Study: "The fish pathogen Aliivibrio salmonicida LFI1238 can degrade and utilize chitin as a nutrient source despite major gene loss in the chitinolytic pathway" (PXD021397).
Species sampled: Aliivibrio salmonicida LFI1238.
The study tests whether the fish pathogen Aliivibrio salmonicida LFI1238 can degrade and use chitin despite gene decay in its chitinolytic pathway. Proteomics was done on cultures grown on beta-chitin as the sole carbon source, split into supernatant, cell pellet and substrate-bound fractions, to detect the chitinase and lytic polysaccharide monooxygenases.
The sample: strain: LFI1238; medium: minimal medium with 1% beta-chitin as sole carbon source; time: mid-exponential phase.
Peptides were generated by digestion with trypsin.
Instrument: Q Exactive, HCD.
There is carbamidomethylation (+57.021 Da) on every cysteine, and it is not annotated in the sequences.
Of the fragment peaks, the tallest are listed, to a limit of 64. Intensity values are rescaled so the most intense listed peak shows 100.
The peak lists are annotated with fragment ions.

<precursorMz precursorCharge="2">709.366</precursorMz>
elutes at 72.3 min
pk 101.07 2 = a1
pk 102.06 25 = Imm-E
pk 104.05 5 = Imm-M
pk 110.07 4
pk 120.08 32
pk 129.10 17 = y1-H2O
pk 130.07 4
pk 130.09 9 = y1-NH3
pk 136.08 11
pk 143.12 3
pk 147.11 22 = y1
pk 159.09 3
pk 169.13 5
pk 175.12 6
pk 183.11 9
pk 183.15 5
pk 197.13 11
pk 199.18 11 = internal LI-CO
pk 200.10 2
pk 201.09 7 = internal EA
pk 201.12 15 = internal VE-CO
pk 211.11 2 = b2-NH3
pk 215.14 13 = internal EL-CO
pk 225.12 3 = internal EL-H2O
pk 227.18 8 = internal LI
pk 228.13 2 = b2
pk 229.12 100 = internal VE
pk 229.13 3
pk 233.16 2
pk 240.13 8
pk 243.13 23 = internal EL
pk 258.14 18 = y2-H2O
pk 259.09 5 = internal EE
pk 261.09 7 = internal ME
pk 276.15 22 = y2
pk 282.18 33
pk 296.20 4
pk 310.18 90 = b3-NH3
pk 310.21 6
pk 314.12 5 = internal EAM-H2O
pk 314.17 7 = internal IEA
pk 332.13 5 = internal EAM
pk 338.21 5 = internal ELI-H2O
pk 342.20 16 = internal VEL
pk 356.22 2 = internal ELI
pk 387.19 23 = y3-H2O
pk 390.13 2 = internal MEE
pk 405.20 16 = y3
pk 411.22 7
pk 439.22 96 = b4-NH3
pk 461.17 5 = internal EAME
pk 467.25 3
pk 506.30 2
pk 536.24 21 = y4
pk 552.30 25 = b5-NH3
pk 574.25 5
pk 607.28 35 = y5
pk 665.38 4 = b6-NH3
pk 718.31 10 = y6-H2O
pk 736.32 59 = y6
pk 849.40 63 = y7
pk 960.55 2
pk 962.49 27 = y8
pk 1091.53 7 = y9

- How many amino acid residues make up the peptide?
  12 amino acid residues.

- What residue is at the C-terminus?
  Lysine, i.e. K.

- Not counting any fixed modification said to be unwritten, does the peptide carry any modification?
  No modifications to list.

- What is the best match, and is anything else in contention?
  QVVELIEAMEEK 99%

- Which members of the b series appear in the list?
  b2.